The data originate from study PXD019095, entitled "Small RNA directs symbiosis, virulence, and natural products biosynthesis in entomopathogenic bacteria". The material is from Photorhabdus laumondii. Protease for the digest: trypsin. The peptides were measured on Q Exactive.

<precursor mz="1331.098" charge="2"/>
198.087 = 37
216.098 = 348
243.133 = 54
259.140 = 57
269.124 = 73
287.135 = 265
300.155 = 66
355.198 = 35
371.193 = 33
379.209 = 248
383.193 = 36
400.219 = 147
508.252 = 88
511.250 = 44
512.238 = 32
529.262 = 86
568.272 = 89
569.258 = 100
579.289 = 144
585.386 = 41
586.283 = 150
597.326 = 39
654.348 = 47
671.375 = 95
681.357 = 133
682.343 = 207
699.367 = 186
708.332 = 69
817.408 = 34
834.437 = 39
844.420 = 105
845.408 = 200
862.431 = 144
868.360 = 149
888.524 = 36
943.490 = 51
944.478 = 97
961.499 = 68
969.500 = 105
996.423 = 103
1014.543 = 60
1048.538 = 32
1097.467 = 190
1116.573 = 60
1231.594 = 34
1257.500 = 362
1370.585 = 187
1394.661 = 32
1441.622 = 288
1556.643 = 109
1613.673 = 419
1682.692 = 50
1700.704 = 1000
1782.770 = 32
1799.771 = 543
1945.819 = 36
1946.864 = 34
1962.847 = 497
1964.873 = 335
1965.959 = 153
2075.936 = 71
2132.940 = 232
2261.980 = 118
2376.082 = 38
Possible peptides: {"NTALEGLYVSGDALC[+57.0215]TQC[+57.0215]EAEGFR": "99%"}
Molecular formula: C111H173N31O41S2
Share of listed intensity explained: 88%
Bonds covered: 20 of 23
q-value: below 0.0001
Source protein: Aminopeptidase N (pepN, A0A6L9JHA6)
Location: 103-126
Protein's organism: Photorhabdus laumondii
Order not fixed by the main ion series: N1-T2, G22-R24
Peak assignments: 198.087 [b2-H2O], 216.098 [b2], 243.133 [int. LE], 259.140 [a3], 269.124 [b3-H2O], 287.135 [b3], 300.155 [int. LEG], 371.193 [int. ALEG], 379.209 [y3], 383.193 [b4-NH3], 400.219 [b4], 508.252 [y4], 511.250 [b5-H2O], 512.238 [b5-NH3], 529.262 [b5], 568.272 [b6-H2O], 569.258 [b6-NH3], 579.289 [y5], 586.283 [b6], 671.375 [a7], 681.357 [b7-H2O], 682.343 [b7-NH3], 699.367 [b7], 708.332 [y6], 834.437 [a8], 844.420 [b8-H2O], 845.408 [b8-NH3], 862.431 [b8], 868.360 [y7], 943.490 [b9-H2O], 944.478 [b9-NH3], 961.499 [b9], 996.423 [y8], 1048.538 [b10], 1097.467 [y9], 1257.500 [y10], 1370.585 [y11], 1441.622 [y12], 1556.643 [y13], 1613.673 [y14], 1682.692 [y15-H2O], 1700.704 [y15], 1799.771 [y16], 1945.819 [y17-NH3], 1962.847 [y17], 2075.936 [y18], 2132.940 [y19], 2261.980 [y20]